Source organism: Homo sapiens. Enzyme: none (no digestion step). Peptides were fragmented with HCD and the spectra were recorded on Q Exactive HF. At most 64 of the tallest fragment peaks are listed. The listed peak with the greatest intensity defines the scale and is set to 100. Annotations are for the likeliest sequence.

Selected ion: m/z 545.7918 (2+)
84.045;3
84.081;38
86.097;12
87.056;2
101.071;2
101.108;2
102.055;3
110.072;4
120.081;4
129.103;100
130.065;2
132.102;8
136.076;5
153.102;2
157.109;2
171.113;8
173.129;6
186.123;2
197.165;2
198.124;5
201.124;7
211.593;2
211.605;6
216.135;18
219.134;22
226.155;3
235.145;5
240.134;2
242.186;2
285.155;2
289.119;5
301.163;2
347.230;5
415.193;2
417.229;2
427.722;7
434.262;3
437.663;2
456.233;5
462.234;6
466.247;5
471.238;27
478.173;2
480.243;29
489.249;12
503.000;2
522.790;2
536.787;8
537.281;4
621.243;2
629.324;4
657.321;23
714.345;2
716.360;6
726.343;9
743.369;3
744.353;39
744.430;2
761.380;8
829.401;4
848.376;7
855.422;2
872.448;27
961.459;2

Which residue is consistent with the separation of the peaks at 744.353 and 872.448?
Taking the difference yields 128.095, in agreement with lysine (K), residue mass 128.095.

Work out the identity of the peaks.
y1+ +L (132.102), y2+ +S (219.134), y3+ +K (347.230), y4+ +S (434.262), b3+ +REE (415.193), b5+ +EL (657.321), b6+ +S (744.353), b7+ +K (872.448), b8++ +S (480.243), y2-H2O+ (201.124), b6-H2O+ (726.343), b7-NH3+ (855.422), b7-H2O++ (427.722), b8-H2O++ (471.238), a5+ (629.324), a6+ (716.360), precursor-H2O++ (536.787), precursor-NH3++ (537.281), SK-H2O internal (198.124), SK internal (216.135), imm(E-H2O) (84.045), imm(K-NH3) (84.081), imm(L/I) (86.097), imm(K) (101.108), imm(E) (102.055)

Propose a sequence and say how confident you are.
* REEELSKSL, probability 0.99